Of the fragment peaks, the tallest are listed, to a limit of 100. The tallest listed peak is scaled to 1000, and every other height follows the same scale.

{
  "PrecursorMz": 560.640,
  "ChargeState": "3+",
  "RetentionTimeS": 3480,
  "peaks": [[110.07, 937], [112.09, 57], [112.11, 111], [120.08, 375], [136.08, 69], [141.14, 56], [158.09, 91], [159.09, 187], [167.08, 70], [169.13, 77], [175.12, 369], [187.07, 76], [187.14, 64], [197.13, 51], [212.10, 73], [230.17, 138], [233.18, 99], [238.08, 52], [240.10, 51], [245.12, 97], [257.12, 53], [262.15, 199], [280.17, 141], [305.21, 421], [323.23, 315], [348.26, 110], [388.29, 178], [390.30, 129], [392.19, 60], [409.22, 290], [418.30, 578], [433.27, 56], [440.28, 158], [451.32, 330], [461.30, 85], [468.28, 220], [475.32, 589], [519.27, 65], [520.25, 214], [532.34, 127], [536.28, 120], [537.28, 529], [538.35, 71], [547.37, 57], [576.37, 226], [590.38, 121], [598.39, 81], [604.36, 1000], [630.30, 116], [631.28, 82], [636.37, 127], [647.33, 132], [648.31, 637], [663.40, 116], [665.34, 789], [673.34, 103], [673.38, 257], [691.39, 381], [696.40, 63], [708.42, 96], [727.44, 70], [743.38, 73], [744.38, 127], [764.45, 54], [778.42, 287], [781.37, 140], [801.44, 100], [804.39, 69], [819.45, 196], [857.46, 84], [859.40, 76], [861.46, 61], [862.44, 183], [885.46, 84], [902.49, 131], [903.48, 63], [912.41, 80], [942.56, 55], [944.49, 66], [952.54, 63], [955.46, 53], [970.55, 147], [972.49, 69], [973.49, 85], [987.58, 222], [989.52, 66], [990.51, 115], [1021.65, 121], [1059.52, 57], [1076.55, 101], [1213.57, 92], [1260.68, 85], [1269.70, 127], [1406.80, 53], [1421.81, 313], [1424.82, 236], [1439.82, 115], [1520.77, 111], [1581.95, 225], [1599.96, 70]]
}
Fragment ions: 112.09 Imm-R-17 | 120.08 Imm-F | 158.09 y_1-17 | 169.13 internal T(-h2o)L-28 | 175.12 y_1 | 187.07 internal GE | 197.13 internal T(-h2o)L | 212.10 internal QT(-h2o) | 245.12 y_2-17 | 257.12 internal QQ | 262.15 y_2 | 305.21 cleaved tag | 390.30 a_1 | 392.19 y_3-17 | 409.22 y_3 | 418.30 b_1 | 475.32 b_2 | 519.27 y_4-18 | 520.25 y_4-17 | 537.28 y_4 | 576.37 a_3 | 604.36 b_3 | 647.33 y_5-18 | 648.31 y_5-17 | 663.40 a_4 | 665.34 y_5 | 673.38 b_4-18 | 691.39 b_4 | 778.42 y_6 | 801.44 b_5-18 | 819.45 b_5 | 861.46 y_7 | 885.46 b_6-17 | 902.49 b_6 | 972.49 y_8-17 | 989.52 y_8 | 1059.52 y_9-17 | 1076.55 y_9
Shortlist:
1) (tmtpro)-LGESQT(-h2o)LQQFSR (probable)
PTMs: a TMTpro tag on the N-terminus and dehydration on T6
Chemical formula: C67[13C]7H119N19[15N]2O23
Calculated mass: 1678.8963 Da
Bonds covered: 11 of 11
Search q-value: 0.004
Measured neutral mass: 1678.898 Da

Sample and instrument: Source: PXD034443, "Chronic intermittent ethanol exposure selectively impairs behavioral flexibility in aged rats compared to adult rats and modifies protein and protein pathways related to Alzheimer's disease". Sample source (organism): Rattus norvegicus. Experimental condition: material: hippocampus; time: aged (70 weeks old at start); tmt mix: ethanol gavage and water gavage rats; fraction: 2. Digestion protease: trypsin. Acquisition was done on Q Exactive HF.